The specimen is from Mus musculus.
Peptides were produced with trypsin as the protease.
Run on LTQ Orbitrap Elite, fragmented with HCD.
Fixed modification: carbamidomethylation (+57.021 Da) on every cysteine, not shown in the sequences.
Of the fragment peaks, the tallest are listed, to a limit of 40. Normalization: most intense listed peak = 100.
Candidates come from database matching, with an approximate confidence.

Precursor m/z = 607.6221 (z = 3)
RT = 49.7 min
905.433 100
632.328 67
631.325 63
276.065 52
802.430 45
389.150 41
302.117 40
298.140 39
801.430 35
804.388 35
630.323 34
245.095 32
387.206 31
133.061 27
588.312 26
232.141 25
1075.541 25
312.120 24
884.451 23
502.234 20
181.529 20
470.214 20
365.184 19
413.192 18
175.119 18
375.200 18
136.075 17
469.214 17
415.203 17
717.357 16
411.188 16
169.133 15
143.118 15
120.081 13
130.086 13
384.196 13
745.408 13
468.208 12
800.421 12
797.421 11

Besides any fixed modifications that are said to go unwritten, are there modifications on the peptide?
Yes, this peptide has oxidation on M6.

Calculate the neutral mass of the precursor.
By the relation M = (m/z − 1.00728) × 3, M is 1819.844 Da.

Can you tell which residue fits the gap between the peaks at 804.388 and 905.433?
That is a gap of 101.045, so it matches threonine (T) (residue mass 101.048).

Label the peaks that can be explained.
175.119 → y1 +R
375.200 → y3 +AE
588.312 → y5 +NV
717.357 → y6 +E
804.388 → y7 +S
905.433 → y8 +T
1075.541 → y10 +GI
276.065 → b2 +DC
389.150 → b3 +L
502.234 → b4 +I
302.117 → PM[Oxidation]G internal
387.206 → CLI internal
415.203 → IPM[Oxidation]G internal

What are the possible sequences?
DCLIPM[Oxidation]GITSENVAER (prob. 99%)

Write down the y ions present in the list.
y1, y3, y5, y6, y7, y8 and y10.

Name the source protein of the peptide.
3-ketoacyl-CoA thiolase B, peroxisomal (Acaa1b, Q8VCH0), residues 176 to 191.